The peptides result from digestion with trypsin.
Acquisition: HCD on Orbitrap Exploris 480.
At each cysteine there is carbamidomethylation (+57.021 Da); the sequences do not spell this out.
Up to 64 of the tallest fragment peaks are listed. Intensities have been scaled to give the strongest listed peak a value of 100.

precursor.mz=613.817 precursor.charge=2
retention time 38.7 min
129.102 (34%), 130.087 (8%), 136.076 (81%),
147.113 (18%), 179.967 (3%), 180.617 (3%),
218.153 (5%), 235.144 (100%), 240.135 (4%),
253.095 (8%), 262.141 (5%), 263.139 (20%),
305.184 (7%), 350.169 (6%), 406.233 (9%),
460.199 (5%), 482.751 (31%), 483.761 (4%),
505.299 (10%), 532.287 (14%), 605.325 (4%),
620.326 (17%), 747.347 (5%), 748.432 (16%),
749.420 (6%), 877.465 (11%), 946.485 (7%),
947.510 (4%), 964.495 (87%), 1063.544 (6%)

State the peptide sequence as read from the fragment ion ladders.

The 2+ precursor ion, m/z 613.817, has neutral mass 1225.619 Da.

y series, C-terminal end first, starting from the mass of water plus a proton (19.018):
y1 147.113: +128.095 = K
y2 218.153: +71.040 = A
y3 305.184: +87.031 = S
y4 406.233: +101.049 = T
y5 505.299: +99.066 = V
y6 620.326: +115.027 = D
y7 748.432: +128.106 = K
y8 877.465: +129.033 = E
y9 964.495: +87.030 = S
Subtract the last y ion from the whole peptide (MH+): 262.13 = a gap that may be V + Y (this step gives no order)

We read the b series from the N-terminus, starting from a proton (1.007):
b2 263.139: +262.132 = a gap that may be V + Y (this step gives no order)
b3 350.169: +87.030 = S

Result: [262.132 Da]SEKDVTSAK, incomplete where a mass is shown.

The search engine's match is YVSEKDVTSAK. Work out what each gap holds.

YV accounts for the 262.132 gap (calc. 262.132).
Total: 1225.619 Da calculated, 1225.619 Da from the precursor.

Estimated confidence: very strong, 99%
Annotated peaks: y1 +K (147.113) | y2 +A (218.153) | y3 +S (305.184) | y4 +T (406.233) | y5 +V (505.299) | y6 +D (620.326) | y7 +K (748.432) | y8 +E (877.465) | y9 +S (964.495) | y9^2 (482.751) | y10^2 +V (532.287) | b2 +YV (263.139) | b3 +S (350.169) | y1-18 (129.102) | y1-17 (130.087) | y9-18 (946.485) | a2 (235.144) | immonium Y (136.076)